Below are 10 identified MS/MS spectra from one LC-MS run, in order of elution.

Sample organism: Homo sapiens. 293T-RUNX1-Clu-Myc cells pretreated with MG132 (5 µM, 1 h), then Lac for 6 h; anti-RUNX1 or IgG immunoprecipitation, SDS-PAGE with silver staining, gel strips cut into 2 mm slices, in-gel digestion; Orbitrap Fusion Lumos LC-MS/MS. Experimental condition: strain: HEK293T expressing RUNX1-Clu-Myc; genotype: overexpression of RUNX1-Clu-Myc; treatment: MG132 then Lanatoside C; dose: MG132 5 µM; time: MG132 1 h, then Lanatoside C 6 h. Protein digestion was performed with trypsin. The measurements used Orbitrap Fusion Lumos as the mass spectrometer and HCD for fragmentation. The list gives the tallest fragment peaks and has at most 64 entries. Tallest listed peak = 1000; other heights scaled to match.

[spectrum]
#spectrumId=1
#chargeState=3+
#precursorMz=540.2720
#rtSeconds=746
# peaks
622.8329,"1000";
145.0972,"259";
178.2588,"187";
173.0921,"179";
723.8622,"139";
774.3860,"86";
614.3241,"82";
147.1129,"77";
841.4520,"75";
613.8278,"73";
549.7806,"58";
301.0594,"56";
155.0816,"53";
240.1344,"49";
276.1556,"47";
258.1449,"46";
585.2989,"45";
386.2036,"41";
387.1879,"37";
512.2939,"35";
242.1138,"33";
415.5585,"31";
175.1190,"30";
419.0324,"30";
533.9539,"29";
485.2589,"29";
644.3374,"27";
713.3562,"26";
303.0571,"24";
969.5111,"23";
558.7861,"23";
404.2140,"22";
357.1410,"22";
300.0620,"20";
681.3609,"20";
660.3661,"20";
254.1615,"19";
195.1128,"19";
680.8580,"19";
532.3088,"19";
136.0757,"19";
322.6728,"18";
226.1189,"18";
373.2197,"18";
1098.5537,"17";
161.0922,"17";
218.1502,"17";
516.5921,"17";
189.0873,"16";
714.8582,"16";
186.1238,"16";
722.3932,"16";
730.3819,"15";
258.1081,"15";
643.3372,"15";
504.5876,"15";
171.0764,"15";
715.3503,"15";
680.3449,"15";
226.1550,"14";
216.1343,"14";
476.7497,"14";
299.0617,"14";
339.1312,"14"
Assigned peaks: 622.8329 y10^2, 145.0972 a2, 173.0921 b2, 723.8622 y12^2, 774.3860 y13^2, 614.3241 y10-NH3^2, 147.1129 y1, 613.8278 y10-H2O^2, 155.0816 b2-H2O, 276.1556 y2, 258.1449 y2-H2O, 585.2989 int PRTTE, 386.2036 y3-H2O, 387.1879 y3-NH3, 242.1138 b3-H2O, 713.3562 int PRTTEQ, 404.2140 y3, 357.1410 b4-H2O, 660.3661 y5, 254.1615 int PR, 532.3088 y4, 161.0922 int TS-CO, 516.5921 y13^3, 189.0873 int TS, 714.8582 y12-H2O^2, 258.1081 int EQ, 643.3372 y5-NH3, 171.0764 int TS-H2O, 715.3503 y12-NH3^2, 680.3449 y11^2
Possible identities:
1) ATSDPRTTEQKQEK	high
Precursor mass error: -1.0 ppm | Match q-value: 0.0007 | Neutral mass: 1617.794 Da

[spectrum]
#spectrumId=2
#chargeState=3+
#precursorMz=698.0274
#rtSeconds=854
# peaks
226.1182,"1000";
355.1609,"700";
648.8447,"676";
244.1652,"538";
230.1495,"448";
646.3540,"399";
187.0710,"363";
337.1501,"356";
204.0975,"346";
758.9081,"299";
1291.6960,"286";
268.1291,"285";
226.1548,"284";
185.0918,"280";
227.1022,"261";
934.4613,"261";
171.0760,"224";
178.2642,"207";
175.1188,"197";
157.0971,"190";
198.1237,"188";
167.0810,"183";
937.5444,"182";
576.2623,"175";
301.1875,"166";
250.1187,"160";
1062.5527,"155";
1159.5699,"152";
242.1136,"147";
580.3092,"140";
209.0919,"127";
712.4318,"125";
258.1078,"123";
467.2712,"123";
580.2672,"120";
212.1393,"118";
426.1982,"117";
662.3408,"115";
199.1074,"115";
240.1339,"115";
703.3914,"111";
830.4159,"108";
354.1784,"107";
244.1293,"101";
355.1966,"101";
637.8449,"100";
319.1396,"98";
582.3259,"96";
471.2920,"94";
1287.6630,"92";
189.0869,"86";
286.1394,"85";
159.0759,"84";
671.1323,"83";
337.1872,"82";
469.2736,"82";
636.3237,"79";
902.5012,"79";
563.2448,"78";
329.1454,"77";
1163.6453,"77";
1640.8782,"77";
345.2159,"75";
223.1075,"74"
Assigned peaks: 355.1609 int EPQ, 230.1495 b2, 646.3540 b11^2, 187.0710 y2-NH3, 337.1501 int EPQ-H2O, 204.0975 y2, 758.9081 b13^2, 1291.6960 b11, 268.1291 int PST-H2O, 937.5444 b8, 576.2623 y6, 580.3092 int PKEPQ, 712.4318 b6, 580.2672 int PQPEQ, 212.1393 b2-H2O, 354.1784 int QPQ, 355.1966 int PKE, 637.8449 b11-NH3^2, 582.3259 b10^2, 286.1394 int PST, 337.1872 int PKE-H2O, 469.2736 b8^2, 1163.6453 b10
Possible identities:
1) TKKPKEPQPEQPQPSTSAN	fairly high
Precursor mass error: +0.3 ppm | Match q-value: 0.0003 | Neutral mass: 2091.060 Da

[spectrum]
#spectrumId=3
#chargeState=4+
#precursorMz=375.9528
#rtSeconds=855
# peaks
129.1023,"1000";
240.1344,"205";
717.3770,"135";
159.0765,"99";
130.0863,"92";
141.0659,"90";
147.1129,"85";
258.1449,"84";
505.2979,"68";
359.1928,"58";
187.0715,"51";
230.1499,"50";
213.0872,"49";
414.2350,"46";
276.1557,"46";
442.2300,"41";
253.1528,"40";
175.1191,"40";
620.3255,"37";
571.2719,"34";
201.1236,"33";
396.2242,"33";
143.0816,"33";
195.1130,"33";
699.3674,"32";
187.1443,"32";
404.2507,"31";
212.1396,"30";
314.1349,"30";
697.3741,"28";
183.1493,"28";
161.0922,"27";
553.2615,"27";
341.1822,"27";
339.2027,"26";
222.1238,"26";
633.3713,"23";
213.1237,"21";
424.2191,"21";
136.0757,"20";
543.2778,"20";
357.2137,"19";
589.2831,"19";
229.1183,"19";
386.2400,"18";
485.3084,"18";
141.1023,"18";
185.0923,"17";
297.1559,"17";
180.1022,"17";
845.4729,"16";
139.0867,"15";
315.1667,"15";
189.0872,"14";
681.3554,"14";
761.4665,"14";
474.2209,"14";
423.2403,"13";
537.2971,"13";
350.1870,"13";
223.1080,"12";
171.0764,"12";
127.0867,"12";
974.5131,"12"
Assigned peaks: 129.1023 y1-H2O, 717.3770 y6, 130.0863 y1-NH3, 147.1129 y1, 258.1449 y2-H2O, 505.2979 y4, 359.1928 y6^2, 414.2350 y7-H2O^2, 276.1557 y2, 442.2300 int KPDT, 253.1528 y4^2, 620.3255 y5, 571.2719 int PDTKE, 143.0816 a2, 699.3674 y6-H2O, 404.2507 y3, 314.1349 int PDT, 341.1822 int KPD, 339.2027 int EKV-H2O, 357.2137 int EKV, 386.2400 y3-H2O, 485.3084 int KVEK, 297.1559 int GEK-H2O, 845.4729 y7, 315.1667 int GEK, 474.2209 int DTKE, 423.2403 y7^2, 537.2971 y9^2, 350.1870 y6-H2O^2, 171.0764 b2, 974.5131 y8
Possible identities:
1) (+42.01)-AGEKVEKPDTKEK	high
Precursor mass error: -0.7 ppm | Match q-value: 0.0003 | Neutral mass: 1499.782 Da

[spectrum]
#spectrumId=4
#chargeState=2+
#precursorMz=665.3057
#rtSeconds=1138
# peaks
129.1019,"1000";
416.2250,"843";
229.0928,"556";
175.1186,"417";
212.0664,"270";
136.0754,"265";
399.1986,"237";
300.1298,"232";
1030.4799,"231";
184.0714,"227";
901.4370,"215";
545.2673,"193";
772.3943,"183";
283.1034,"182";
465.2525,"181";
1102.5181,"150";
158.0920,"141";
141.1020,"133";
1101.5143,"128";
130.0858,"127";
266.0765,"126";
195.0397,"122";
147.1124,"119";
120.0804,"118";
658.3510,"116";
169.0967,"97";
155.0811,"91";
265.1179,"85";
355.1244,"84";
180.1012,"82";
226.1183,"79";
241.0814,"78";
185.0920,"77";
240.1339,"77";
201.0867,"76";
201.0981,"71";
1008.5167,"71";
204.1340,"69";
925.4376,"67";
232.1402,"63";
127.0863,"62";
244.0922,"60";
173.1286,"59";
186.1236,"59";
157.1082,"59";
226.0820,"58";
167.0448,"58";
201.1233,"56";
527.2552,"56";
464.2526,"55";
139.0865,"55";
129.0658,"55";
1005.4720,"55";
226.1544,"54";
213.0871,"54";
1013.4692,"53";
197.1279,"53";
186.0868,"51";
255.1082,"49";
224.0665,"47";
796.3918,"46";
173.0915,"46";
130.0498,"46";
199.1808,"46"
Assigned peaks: 416.2250 y4, 229.0928 b2, 175.1186 y1, 212.0664 b2-NH3, 399.1986 y4-NH3, 300.1298 b3, 1030.4799 y9, 901.4370 y8, 545.2673 y5, 772.3943 y7, 283.1034 b3-NH3, 1102.5181 y10 13C, 158.0920 y1-NH3, 1101.5143 y10, 658.3510 y6, 185.0920 int PS, 201.0867 int AE, 201.0981 a2, 232.1402 y2, 244.0922 int EN, 157.1082 y1-H2O, 226.0820 int EN-H2O, 527.2552 y5-H2O, 186.0868 int NA, 173.0915 int AE-CO
Possible identities:
1) NNAEENLEPSGR	high
Precursor mass error: +0.9 ppm | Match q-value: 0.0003 | Neutral mass: 1328.597 Da

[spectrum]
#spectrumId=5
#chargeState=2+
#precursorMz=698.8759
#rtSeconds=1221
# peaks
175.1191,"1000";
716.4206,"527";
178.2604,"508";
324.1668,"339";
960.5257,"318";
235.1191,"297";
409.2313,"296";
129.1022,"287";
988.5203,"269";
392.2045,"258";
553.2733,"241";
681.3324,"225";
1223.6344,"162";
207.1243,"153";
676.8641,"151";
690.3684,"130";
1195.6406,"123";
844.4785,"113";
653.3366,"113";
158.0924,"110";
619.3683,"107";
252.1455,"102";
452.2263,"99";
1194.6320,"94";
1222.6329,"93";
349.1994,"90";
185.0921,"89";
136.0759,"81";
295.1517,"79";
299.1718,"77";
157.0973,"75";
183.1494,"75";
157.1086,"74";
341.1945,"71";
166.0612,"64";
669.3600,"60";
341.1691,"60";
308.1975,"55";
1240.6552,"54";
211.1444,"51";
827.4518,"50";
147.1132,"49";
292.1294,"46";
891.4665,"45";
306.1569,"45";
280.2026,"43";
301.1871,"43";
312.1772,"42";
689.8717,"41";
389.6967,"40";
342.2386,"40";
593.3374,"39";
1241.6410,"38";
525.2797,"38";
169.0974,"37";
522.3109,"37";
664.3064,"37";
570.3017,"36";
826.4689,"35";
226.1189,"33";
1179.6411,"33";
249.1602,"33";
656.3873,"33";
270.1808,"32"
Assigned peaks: 175.1191 y1, 716.4206 y6, 960.5257 a9, 235.1191 int PH, 409.2313 y3, 988.5203 b9, 392.2045 y3-NH3, 553.2733 b5, 681.3324 b6, 207.1243 int PH-CO, 690.3684 p-NH3^2, 1195.6406 a11 13C, 844.4785 y7, 653.3366 a6, 158.0924 y1-NH3, 619.3683 y5, 1194.6320 a11, 1222.6329 b11, 185.0921 a2, 295.1517 y2-NH3, 183.1494 int PL-CO, 157.1086 y1-H2O, 341.1945 int PSR, 341.1691 b6^2, 308.1975 int PPL, 211.1444 int PL, 827.4518 y7-NH3, 292.1294 b3-H2O, 312.1772 y2, 689.8717 p-H2O^2, 389.6967 b7^2, 525.2797 a5, 522.3109 y4, 664.3064 b6-NH3, 226.1189 int QP
Possible identities:
1) (-17.03)-QTPSRQPPLPHR	high
Precursor mass error: +0.1 ppm | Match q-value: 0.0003 | Neutral mass: 1395.737 Da

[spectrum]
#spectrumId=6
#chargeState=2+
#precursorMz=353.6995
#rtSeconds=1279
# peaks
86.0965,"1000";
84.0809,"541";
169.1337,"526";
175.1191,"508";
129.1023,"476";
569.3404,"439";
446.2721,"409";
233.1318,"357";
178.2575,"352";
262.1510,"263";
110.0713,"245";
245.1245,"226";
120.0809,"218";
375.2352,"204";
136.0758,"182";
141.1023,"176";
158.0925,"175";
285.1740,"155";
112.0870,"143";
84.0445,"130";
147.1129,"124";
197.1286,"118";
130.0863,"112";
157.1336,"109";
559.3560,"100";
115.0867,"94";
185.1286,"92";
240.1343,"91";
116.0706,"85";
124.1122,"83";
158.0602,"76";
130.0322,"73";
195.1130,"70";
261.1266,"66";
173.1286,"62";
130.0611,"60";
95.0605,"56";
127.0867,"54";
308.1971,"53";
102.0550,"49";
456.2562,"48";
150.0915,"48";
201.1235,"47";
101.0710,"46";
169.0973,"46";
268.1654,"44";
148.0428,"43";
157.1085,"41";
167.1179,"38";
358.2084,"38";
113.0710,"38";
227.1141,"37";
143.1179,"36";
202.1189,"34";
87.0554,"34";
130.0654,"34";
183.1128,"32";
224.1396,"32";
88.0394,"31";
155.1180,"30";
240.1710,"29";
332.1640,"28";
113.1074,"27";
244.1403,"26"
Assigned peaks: 86.0965 imm L/I, 84.0809 imm K-NH3, 129.1023 y1-H2O, 446.2721 y5, 233.1318 a2, 147.1129 y1, 197.1286 b2-CH4SO, 130.0863 y1-NH3, 559.3560 y6, 261.1266 b2
Possible identities:
1) M(+15.99)LGKGGK	fairly high
Precursor mass error: +0.1 ppm | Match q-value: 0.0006 | Neutral mass: 705.384 Da

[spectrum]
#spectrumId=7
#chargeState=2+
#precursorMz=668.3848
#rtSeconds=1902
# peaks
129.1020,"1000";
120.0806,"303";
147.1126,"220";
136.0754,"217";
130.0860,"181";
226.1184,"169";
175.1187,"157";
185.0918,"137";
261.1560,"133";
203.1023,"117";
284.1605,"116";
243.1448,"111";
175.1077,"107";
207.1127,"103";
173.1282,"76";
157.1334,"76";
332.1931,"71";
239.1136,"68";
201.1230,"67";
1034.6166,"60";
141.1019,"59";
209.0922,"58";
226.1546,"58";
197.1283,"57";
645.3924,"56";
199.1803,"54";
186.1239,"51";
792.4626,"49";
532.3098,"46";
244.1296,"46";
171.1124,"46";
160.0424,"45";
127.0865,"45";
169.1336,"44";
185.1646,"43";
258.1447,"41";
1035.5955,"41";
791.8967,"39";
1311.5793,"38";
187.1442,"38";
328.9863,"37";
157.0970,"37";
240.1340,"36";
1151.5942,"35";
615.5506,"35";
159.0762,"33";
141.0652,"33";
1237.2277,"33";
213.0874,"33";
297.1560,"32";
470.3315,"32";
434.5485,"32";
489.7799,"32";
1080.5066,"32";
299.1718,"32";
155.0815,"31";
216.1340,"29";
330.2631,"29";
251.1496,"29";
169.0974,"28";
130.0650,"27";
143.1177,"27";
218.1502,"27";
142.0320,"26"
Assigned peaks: 129.1020 y1-H2O, 120.0806 imm F, 147.1126 y1, 130.0860 y1-NH3, 185.0918 b2-H2O, 261.1560 y2, 203.1023 b2, 284.1605 b3-H2O, 243.1448 y2-H2O, 175.1077 a2, 332.1931 y3, 645.3924 y6, 792.4626 y7, 532.3098 y5, 244.1296 y2-NH3, 299.1718 int LAN
Possible identities:
1) TTVNKFLSLANK	high
Precursor mass error: -0.6 ppm | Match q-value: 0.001 | Neutral mass: 1334.755 Da

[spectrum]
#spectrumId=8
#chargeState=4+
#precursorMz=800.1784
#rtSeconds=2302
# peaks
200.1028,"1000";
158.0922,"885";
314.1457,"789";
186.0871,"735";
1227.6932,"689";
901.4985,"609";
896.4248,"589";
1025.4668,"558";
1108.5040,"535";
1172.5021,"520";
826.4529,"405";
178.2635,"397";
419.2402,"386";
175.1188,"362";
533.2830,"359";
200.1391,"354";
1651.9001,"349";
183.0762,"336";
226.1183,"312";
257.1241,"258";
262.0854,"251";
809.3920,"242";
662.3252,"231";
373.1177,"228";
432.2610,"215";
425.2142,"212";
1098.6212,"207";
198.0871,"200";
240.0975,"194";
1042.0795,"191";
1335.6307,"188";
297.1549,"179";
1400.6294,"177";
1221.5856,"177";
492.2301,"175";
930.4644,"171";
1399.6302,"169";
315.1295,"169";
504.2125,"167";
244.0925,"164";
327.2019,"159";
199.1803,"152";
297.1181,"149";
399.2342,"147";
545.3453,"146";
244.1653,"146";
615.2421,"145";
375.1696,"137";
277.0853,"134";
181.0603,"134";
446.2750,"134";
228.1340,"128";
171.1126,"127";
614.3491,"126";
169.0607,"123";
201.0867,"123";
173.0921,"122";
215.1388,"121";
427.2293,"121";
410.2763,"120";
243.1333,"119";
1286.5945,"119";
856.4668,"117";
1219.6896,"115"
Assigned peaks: 158.0922 a2, 186.0871 b2, 1227.6932 y11, 901.4985 y8, 826.4529 y15^2, 1651.9001 y15, 257.1241 b3, 432.2610 int GFKV, 425.2142 int PQAQ, 1098.6212 y20^2, 240.0975 b3-NH3, 1042.0795 y19^2, 297.1549 int PQA, 492.2301 y4, 315.1295 int AEN, 504.2125 int ENM(+15.99)L, 327.2019 int PTK, 297.1181 int AEN-H2O, 375.1696 int NM(+15.99)L, 446.2750 int LGFK, 614.3491 y11^2, 169.0607 b2-NH3, 410.2763 int KPAL, 1219.6896 y22^2
Possible identities:
1) NAAENM(+15.99)LEILGFKVPQAQPTKPALKSEEK	fairly high
Precursor mass error: +1.3 ppm | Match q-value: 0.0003 | Neutral mass: 3196.684 Da
Probable second peptide in the scan: AQNIM(+15.99)ESFENPFR (2+, m/z 799.87): 175.1188 y1, 200.1028 b2, 314.1457 b3, 419.2402 y3, 427.2293 b4, 533.2830 y4, 662.3252 y5, 809.3920 y6, 896.4248 y7, 1025.4668 y8, 1172.5021 y9, 1399.6302 y11

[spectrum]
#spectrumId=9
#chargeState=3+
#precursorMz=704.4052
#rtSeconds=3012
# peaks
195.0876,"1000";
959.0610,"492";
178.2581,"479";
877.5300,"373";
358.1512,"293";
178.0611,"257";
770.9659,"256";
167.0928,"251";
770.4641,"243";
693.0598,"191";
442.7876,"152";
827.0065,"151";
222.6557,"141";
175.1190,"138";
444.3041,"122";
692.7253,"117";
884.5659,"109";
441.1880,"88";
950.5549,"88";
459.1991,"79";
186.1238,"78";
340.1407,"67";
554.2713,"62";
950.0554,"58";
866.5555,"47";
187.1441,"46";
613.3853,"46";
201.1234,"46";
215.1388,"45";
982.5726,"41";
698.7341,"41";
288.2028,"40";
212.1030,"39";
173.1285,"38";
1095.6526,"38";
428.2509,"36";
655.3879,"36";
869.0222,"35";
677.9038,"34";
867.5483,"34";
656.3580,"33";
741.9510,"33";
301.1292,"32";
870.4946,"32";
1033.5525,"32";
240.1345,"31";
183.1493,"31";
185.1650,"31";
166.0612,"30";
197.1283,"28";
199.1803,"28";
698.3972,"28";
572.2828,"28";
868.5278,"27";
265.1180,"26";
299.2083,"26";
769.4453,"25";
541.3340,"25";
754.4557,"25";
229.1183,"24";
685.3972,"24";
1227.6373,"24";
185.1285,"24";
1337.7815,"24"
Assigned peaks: 195.0876 b2, 959.0610 y16^2, 877.5300 y15^2, 358.1512 b3, 770.9659 y13^2 13C, 167.0928 a2, 770.4641 y13^2, 442.7876 y7^2, 827.0065 y14^2, 222.6557 y3^2, 175.1190 y1, 444.3041 y3, 884.5659 y7, 441.1880 b4-H2O, 950.5549 y16-NH3^2, 459.1991 b4, 186.1238 int GK, 340.1407 b3-H2O, 554.2713 b5-H2O, 950.0554 y16-H2O^2, 866.5555 y7-H2O, 187.1441 int TI-CO, 613.3853 y10^2, 201.1234 int ID-CO, 215.1388 int TI, 982.5726 y8-NH3, 698.7341 p-NH3^3, 288.2028 y2, 1095.6526 y9-NH3, 428.2509 int IGKE, 655.3879 y5-NH3, 869.0222 y15-NH3^2, 677.9038 y11^2, 867.5483 y7-NH3, 741.9510 y12^2, 301.1292 int HY, 197.1283 int TI-H2O, 698.3972 p-H2O^3, 572.2828 b5, 868.5278 y15-H2O^2, 265.1180 int YT, 299.2083 int IGK, 754.4557 y6-NH3, 229.1183 int ID, 685.3972 y17^3, 1227.6373 b11, 1337.7815 y11-NH3
Possible identities:
1) GHYTIGKEIIDLVLDRIR	high
Precursor mass error: +1.8 ppm | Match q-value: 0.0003 | Neutral mass: 2110.194 Da

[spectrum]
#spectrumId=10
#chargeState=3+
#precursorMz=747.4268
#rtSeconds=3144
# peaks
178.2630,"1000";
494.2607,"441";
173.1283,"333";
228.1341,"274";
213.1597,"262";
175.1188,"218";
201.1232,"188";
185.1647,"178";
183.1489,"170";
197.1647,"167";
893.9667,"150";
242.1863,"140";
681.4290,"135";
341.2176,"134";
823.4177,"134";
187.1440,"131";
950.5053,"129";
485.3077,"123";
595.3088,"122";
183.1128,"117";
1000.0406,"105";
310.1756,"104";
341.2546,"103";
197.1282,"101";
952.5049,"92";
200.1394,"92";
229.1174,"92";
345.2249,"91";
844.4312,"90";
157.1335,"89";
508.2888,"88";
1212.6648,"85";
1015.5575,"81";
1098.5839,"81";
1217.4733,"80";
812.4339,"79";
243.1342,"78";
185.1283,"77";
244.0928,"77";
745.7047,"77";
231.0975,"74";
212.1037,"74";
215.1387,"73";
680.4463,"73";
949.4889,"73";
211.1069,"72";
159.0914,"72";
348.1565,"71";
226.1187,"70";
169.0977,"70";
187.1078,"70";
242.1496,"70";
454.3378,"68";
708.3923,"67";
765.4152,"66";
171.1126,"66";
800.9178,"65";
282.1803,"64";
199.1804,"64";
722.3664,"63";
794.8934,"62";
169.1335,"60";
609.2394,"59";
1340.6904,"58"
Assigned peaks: 494.2607 y4, 893.9667 y15^2, 242.1863 b2, 823.4177 y7, 950.5053 y16^2, 595.3088 y5, 1000.0406 y17^2, 310.1756 y2, 341.2546 b3, 844.4312 y14^2, 1098.5839 y9, 812.4339 y14-CH4SO^2, 348.1565 int SLM(+15.99), 454.3378 b4, 708.3923 y6, 800.9178 y13^2
Possible identities:
1) KLVIVSLM(+15.99)ELFKDITPSYK	high
Precursor mass error: +2.1 ppm | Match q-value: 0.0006 | Neutral mass: 2239.259 Da